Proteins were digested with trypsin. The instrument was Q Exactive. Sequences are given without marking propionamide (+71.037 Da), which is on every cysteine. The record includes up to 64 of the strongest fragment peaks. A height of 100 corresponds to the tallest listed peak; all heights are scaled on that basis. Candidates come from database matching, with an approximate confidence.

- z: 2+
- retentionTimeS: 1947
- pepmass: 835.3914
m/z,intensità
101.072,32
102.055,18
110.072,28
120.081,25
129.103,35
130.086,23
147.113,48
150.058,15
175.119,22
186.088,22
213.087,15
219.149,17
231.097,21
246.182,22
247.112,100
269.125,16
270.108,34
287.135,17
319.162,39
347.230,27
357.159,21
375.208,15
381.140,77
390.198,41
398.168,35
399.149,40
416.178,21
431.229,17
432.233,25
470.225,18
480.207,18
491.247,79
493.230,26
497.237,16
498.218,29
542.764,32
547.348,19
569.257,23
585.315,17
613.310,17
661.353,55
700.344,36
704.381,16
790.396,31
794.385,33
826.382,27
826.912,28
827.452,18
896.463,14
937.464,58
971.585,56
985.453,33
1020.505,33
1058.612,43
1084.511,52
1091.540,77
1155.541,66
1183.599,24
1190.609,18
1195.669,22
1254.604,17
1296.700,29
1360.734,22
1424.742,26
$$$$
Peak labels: 147.113 y1 +K, 319.162 y3 +GD, 390.198 y4 +A, 491.247 y5 +T, 661.353 y7 +GI, 790.396 y8 +E, 937.464 y9 +F, 1155.541 y11 +AM(ox), 1254.604 y12 +V, 186.088 b2 +QG, 287.135 b3 +T, 416.178 b4 +E, 129.103 y1-H2O, 130.086 y1-NH3, 1020.505 y10-CH4SO, 1091.540 y11-CH4SO, 1190.609 y12-CH4SO, 269.125 b3-H2O, 270.108 b3-NH3, 398.168 b4-H2O, 399.149 b4-NH3, 497.237 b5-H2O, 498.218 b5-NH3, 569.257 b6-NH3, 101.072 a1, 826.382 parent-H2O 2+, 213.087 int. TE-H2O, 231.097 int. TE, 102.055 immonium E, 120.081 immonium F
Call: QGTEVAM(ox)FEGITAGDK (very strong)
Modified residues: oxidation on M7
Molecular formula: C70H112N18O27S
Calculated mass: 1668.7665 Da
Precursor neutral mass: 1668.768 Da
Order not shown by the fragments: Q1-G2, A6-M7, G10-I11, G14-D15
Apparently also in the isolation window: VFQTHSPVIDSITVK, 2+, precursor 835.96. Ions: 246.182 y2, 347.230 y3, 547.348 y5, 613.310 b5, 700.344 b6, 896.463 b8, 971.585 y9, 1058.612 y10, 1195.669 y11